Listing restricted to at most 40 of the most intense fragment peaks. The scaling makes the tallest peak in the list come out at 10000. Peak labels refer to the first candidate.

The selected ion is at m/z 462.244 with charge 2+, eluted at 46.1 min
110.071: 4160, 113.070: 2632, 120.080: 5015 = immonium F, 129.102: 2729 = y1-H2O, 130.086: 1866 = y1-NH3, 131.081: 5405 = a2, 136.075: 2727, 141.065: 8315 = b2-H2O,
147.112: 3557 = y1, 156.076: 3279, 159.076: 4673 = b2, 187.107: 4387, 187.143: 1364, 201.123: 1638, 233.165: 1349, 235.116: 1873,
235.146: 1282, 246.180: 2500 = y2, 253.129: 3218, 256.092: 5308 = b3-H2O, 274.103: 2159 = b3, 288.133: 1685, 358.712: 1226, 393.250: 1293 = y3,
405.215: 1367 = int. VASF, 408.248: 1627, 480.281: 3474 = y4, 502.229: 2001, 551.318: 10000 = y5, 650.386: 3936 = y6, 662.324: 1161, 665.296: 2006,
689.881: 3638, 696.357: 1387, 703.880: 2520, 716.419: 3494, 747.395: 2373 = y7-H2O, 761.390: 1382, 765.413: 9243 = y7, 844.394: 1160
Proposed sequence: GTDVASFVK [confident, 99%]
Modified residues: none; Elemental formula: C41H66N10O14; Calculated monoisotopic mass: 922.4760 Da; Bonds covered: 7 of 8; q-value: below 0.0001; Protein: Dual specificity mitogen-activated protein kinase kinase 6 (MAP2K6, P52564); Protein positions: 321-329; Precursor neutral mass: 922.473 Da; Order taken from the database: G1-T2

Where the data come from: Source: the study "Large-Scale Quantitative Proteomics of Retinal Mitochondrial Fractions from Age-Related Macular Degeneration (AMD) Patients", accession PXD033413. Derived from Homo sapiens. The sample: material: retinal pigment epithelium, organelle-enriched fraction; clinical group: early AMD (Minnesota Grading System stage 2). Digestion of the proteins employed trypsin. The experiment used Orbitrap Fusion Lumos as its mass spectrometer.